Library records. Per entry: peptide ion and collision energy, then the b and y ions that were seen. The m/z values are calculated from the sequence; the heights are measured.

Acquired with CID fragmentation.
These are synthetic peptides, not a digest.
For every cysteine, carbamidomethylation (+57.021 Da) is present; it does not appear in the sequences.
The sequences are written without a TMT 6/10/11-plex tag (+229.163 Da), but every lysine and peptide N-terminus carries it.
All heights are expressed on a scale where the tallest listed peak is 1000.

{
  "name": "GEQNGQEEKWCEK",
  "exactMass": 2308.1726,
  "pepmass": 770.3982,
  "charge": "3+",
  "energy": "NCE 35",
  "Mz": [729.883, 604.847, 669.368, 967.459, 665.349, 851.428, 376.276, 416.234, 733.889, 822.923, 826.429, 947.480, 972.458, 1101.501, 658.336, 715.357, 883.451, 505.318, 544.293, 843.416, 902.938],
  "RelativeIntensity": [1000, 917, 667, 583, 500, 500, 333, 333, 333, 333, 333, 333, 333, 333, 250, 250, 250, 167, 167, 167, 167],
  "label": ["b9^2+", "y5^2+", "y6^2+", "b12^2+", "y3", "y4", "y1", "b2", "y7^2+", "b10^2+", "y9^2+", "y11^2+", "b7", "b8", "b4", "b5", "y10^2+", "y2", "b3", "b6", "b11^2+"]
}

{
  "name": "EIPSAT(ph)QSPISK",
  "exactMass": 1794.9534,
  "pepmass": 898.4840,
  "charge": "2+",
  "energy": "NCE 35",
  "Mz": [472.297, 673.445, 1324.671, 359.213, 760.477, 1227.618, 376.276, 727.419, 444.771, 1420.692, 463.308, 1437.755, 656.382, 1123.523, 719.381, 1333.660, 569.350, 1069.549, 1140.586, 576.392, 614.313, 1036.491, 535.278, 662.839, 1220.576, 908.433],
  "RelativeIntensity": [1000, 790, 670, 540, 410, 380, 340, 260, 250, 210, 190, 150, 110, 90, 80, 70, 60, 60, 60, 50, 50, 40, 20, 20, 20, 10],
  "label": ["b2", "y4", "y10", "b1", "y5", "y9", "y1", "b5", "y6^2+", "b11", "y2", "y11", "b4", "b8", "y11^2+", "b10", "b3", "y7", "y8", "y3", "y9^2+", "b7", "y7^2+", "y10^2+", "b9", "b6"]
}

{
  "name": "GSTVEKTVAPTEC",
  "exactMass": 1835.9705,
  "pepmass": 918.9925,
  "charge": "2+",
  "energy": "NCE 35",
  "Mz": [666.400, 829.972, 1331.793, 630.882, 1260.756, 506.192, 581.348, 765.451, 703.382, 577.229, 1161.688, 1134.603, 530.824, 567.805, 1060.640, 574.340, 714.927, 1263.645, 475.271, 1362.714, 308.091, 374.224, 409.139, 632.326, 676.297, 1463.761, 1550.793, 732.384, 777.345, 1529.894],
  "RelativeIntensity": [1000, 980, 730, 670, 380, 330, 330, 270, 180, 160, 150, 140, 130, 120, 120, 80, 80, 70, 50, 30, 20, 20, 20, 20, 20, 20, 20, 10, 10, 10],
  "label": ["b9^2+", "b12^2+", "b9", "b8^2+", "b8", "y4", "b7^2+", "b11^2+", "b5", "y5", "b7", "y8", "b6^2+", "y8^2+", "b6", "b4", "b10^2+", "y9", "b3", "y10", "y2", "b2", "y3", "y9^2+", "y6", "y11", "y12", "y11^2+", "y7", "b11"]
}

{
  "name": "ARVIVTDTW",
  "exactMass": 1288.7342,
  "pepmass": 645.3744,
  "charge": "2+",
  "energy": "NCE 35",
  "Mz": [492.806, 543.329, 984.604, 457.308, 768.529, 1085.652, 306.145, 384.768, 435.292, 669.461, 869.577, 205.097, 335.234, 556.377],
  "RelativeIntensity": [1000, 180, 60, 40, 40, 40, 30, 30, 30, 20, 20, 10, 10, 10],
  "label": ["b7^2+", "b8^2+", "b7", "b2", "b5", "b8", "y2", "b5^2+", "b6^2+", "b4", "b6", "y1", "b4^2+", "b3"]
}

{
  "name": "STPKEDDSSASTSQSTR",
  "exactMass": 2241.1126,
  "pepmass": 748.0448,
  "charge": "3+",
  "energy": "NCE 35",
  "Mz": [616.332, 558.819, 1011.470, 1126.497, 703.364, 912.942, 1034.508, 501.305, 418.250, 659.848, 940.468, 837.406, 924.438, 578.289, 963.466, 983.984, 679.337, 685.787, 782.399, 876.439, 1241.524, 766.369, 832.923, 276.167, 363.199, 864.416, 1001.603, 317.202, 563.752, 1231.657, 1370.567, 340.172, 506.239, 1563.790],
  "RelativeIntensity": [1000, 960, 570, 420, 210, 210, 210, 130, 100, 90, 90, 80, 80, 70, 70, 70, 60, 60, 60, 50, 50, 40, 40, 30, 30, 30, 30, 20, 20, 20, 20, 10, 10, 10],
  "label": ["b7^2+", "b6^2+", "y10", "y11", "b9^2+", "y15^2+", "b16^2+", "b5^2+", "b2", "b8^2+", "b14^2+", "y8", "y9", "y5", "y16^2+", "b15^2+", "y6", "y13^2+", "b11^2+", "b13^2+", "y12", "y7", "b12^2+", "y2", "y3", "y14^2+", "b5", "b1", "y11^2+", "b7", "y13", "y6^2+", "y10^2+", "b11"]
}

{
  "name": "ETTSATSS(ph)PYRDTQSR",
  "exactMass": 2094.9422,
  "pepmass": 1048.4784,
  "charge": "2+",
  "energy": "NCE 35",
  "Mz": [491.257, 1022.501, 820.425, 1605.699, 606.284, 1490.673, 719.377, 907.457, 869.376, 648.340, 561.308, 1189.500, 359.213, 1377.579, 925.449, 1276.532, 1448.617, 961.423, 1737.744, 460.260, 762.385, 1171.508, 1535.649, 917.906, 1334.571, 1636.696, 390.210, 745.840, 803.353, 1834.806, 853.877, 1074.455, 1921.838],
  "RelativeIntensity": [1000, 980, 760, 390, 310, 240, 180, 160, 140, 130, 120, 120, 110, 110, 100, 100, 100, 90, 90, 70, 70, 70, 60, 50, 40, 40, 30, 30, 30, 30, 20, 20, 20],
  "label": ["y4", "y8", "b6", "b12", "y5", "b11", "b5", "b7", "y15^2+", "b4", "b3", "y9", "b1", "y11", "y7", "y10", "y12", "b15^2+", "y15", "b2", "y6", "b9", "y13", "b14^2+", "b10", "y14", "y3", "b11^2+", "b12^2+", "b14", "b13^2+", "b8", "b15"]
}

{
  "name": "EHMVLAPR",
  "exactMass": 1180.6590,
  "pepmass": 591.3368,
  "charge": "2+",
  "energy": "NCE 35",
  "Mz": [823.461, 910.502, 504.281, 839.465, 726.381, 359.213, 686.402, 627.312, 555.361, 496.272, 175.119, 1007.555, 363.694, 420.236, 456.293, 272.172, 343.209, 412.234, 455.755, 228.650, 343.705],
  "RelativeIntensity": [1000, 956, 901, 571, 494, 461, 385, 330, 308, 297, 253, 242, 198, 198, 198, 187, 99, 99, 44, 22, 11],
  "label": ["y7", "b6", "b7^2+", "b5", "b4", "b1", "y6", "b3", "y5", "b2", "y1", "b7", "b4^2+", "b5^2+", "y4", "y2", "y3", "y7^2+", "b6^2+", "y4^2+", "y6^2+"]
}

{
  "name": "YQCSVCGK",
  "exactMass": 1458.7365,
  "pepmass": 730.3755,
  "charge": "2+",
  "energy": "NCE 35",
  "Mz": [593.328, 376.276, 939.459, 681.323, 521.292, 1067.518, 692.396, 393.234, 867.423, 779.428, 433.297, 768.355, 1027.454, 534.262, 1084.475, 470.233, 346.702],
  "RelativeIntensity": [1000, 765, 647, 588, 529, 471, 441, 382, 353, 323, 294, 265, 265, 235, 177, 147, 29],
  "label": ["y3", "y1", "y6", "b3", "b2", "y7", "y4", "b1", "b5", "y5", "y2", "b4", "b6", "y7^2+", "b7", "y6^2+", "y4^2+"]
}

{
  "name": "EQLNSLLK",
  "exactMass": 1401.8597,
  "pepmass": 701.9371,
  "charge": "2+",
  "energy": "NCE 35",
  "Mz": [1027.599, 376.276, 359.213, 803.519, 487.271, 1044.661, 914.514, 600.355, 489.360, 916.603, 689.476, 714.398, 602.444, 801.430, 402.263],
  "RelativeIntensity": [1000, 980, 930, 800, 770, 710, 660, 640, 590, 540, 410, 380, 330, 240, 20],
  "label": ["b7", "y1", "b1", "y5", "b2", "y7", "b6", "b3", "y2", "y6", "y4", "b4", "y3", "b5", "y5^2+"]
}

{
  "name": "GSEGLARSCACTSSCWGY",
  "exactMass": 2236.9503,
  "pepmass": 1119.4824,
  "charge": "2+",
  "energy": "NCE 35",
  "Mz": [907.395, 1000.435, 1020.355, 1028.945, 503.266, 827.380, 987.542, 1735.698, 574.290, 673.372, 740.348, 783.864, 900.510, 932.874, 1091.392, 1566.720, 560.288, 672.245, 744.409, 1218.610, 1479.688, 1494.556, 1565.593, 1653.752],
  "RelativeIntensity": [1000, 889, 778, 667, 556, 556, 333, 333, 222, 222, 222, 222, 222, 222, 222, 222, 111, 111, 111, 111, 111, 111, 111, 111],
  "label": ["b15^2+", "b16^2+", "y8", "b17^2+", "b3", "b14^2+", "b8", "y15", "b9^2+", "b5", "b12^2+", "b13^2+", "b7", "y16^2+", "y9", "b13", "b4", "y5", "b6", "b10", "b12", "y12", "y13", "b14"]
}

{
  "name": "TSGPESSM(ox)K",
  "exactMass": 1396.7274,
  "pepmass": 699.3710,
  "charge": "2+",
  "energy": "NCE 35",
  "Mz": [331.218, 1067.524, 923.471, 980.492, 475.271, 418.250, 376.276, 875.431, 1022.466, 610.343, 788.399, 572.324, 523.311, 462.239, 701.367, 490.750, 826.418],
  "RelativeIntensity": [1000, 1000, 904, 904, 827, 654, 539, 404, 365, 327, 289, 212, 192, 115, 77, 19, 19],
  "label": ["b1", "y8", "y6", "y7", "b3", "b2", "y1", "b7", "b8", "y3", "b6", "b4", "y2", "y6^2+", "b5", "y7^2+", "y5"]
}